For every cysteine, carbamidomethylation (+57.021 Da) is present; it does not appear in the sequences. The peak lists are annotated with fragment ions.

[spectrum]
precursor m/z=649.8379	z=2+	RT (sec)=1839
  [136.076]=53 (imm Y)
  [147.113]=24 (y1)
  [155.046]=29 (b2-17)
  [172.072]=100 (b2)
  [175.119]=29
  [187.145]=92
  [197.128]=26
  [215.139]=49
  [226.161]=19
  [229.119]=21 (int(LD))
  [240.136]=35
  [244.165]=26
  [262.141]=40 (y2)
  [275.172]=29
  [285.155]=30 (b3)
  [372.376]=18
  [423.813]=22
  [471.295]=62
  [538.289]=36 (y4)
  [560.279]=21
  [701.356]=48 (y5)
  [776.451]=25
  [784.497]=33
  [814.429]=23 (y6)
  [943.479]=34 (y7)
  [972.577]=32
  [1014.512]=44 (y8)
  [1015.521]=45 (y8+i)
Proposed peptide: GNIAEIYYLDK [99%]
Mods: none; Theoretical neutral mass: 1297.6554 Da; Precursor mass error: +4.5 ppm; Explained intensity: 50%; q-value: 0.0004; Precursor neutral mass: 1297.661 Da

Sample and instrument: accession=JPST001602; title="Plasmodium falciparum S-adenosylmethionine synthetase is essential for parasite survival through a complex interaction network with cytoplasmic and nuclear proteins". The sample: organism: Plasmodium falciparum; strain: NF54; extract: streptavidin pull-down of biotinylated proteins; method: nanoLC-MS/MS Orbitrap Exploris 480 DDA positive mode. The peptides result from digestion with trypsin. Note that fragmentation was by HCD.